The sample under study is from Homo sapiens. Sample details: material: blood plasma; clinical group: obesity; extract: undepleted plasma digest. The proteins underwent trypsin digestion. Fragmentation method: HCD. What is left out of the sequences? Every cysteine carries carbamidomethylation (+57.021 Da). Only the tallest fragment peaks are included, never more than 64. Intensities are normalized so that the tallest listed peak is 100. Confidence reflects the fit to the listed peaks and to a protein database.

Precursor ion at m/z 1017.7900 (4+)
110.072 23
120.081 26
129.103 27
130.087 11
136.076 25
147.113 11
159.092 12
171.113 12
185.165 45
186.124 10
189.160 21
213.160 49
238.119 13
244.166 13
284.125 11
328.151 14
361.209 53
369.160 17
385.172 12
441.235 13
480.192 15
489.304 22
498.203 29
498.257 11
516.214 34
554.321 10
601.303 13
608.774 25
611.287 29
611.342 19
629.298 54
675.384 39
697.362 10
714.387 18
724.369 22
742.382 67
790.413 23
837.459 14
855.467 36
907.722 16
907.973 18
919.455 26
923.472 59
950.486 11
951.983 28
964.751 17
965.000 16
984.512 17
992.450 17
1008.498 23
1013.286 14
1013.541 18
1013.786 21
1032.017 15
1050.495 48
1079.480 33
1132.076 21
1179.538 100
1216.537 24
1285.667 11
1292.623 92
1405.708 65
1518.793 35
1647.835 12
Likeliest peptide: VLLDGVQNPRAEDLVGKSLYVSATVILHSGSDMVQAER isolated at M+1 (tentative)
Observed mass: 4067.131 Da (M+1 peak)
Fragment matches:
110.072 → Imm-H
136.076 → Imm-Y
185.165 → a2
213.160 → b2
608.774 → y11 2+
950.486 → y18 2+
992.450 → y9
1013.286 → precursor-NH3 4+
1013.541 → precursor-NH3 4+ iso1
1013.786 → precursor-NH3 4+ iso2
1032.017 → y19 2+
1079.480 → y10
1132.076 → y21 2+
1216.537 → y11
1285.667 → y36 3+